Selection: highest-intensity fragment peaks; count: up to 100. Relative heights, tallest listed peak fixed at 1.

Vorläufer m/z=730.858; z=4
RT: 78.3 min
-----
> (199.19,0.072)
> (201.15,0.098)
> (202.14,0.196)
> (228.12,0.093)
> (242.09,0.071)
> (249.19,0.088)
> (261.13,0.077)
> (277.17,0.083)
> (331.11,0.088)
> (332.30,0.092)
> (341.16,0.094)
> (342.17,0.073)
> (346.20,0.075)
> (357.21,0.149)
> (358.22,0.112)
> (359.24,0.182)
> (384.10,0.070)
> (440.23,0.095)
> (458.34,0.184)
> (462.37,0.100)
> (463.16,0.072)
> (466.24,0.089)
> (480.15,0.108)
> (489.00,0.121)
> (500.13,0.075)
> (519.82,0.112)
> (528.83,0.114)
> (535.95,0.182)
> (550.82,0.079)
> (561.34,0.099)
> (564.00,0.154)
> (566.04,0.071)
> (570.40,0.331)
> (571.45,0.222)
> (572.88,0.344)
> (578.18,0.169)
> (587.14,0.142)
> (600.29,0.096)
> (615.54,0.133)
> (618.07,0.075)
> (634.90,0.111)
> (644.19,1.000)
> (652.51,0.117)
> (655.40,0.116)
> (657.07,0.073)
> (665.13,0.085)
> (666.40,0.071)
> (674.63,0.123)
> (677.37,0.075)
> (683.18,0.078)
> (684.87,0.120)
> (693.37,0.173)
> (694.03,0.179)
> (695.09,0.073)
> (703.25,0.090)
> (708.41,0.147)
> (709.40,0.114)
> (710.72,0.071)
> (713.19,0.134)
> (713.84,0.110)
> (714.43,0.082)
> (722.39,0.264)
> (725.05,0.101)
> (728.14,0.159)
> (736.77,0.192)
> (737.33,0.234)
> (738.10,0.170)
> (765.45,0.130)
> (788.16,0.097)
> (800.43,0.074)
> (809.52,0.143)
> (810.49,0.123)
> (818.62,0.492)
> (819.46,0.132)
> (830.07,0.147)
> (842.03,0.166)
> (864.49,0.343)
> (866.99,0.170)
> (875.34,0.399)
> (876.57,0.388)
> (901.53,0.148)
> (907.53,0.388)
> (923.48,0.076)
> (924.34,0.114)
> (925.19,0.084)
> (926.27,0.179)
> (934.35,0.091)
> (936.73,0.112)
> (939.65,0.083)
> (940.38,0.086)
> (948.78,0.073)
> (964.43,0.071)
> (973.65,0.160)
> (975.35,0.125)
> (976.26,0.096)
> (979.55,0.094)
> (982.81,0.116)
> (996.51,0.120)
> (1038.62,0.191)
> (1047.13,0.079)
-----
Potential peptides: {"NSEGQYHC(cam)PVLYSVFTDNTHIVAIR": "99%"}
Modifications: carbamidomethylation on C8 | Share of listed intensity explained: 32% | From protein: RING-type E3 ubiquitin-protein ligase PPIL2 (Ppil2, Q9D787) | Residues: 96-120 | Observed mass: 2919.403 Da
Labelled peaks:
m/z 202.14: b2
m/z 331.11: b3
m/z 359.24: y3
m/z 458.34: y4
m/z 570.40: y10++
m/z 571.45: y5
m/z 644.19: y11++
m/z 693.37: y12++
m/z 708.41: y6
m/z 725.05: b12++
m/z 809.52: y7
m/z 818.62: y14++
m/z 864.49: y22+++
m/z 875.34: y15++
m/z 907.53: y23+++
m/z 923.48: y8
m/z 1038.62: y9

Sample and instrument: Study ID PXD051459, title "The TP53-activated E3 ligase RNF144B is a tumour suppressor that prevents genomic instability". The sample material stems from Mus musculus. Sample conditions: material: oncogene-expressing (E1A, HRas G12V) mouse embryonic fibroblasts; genotype: Rnf144b knockdown (shRNA); medium: DMEM with 10% FBS. The digesting enzyme was trypsin. Mass spectrometer Orbitrap Eclipse, fragmentation HCD. Low-resolution MS/MS; allow 0.5 m/z on fragment masses.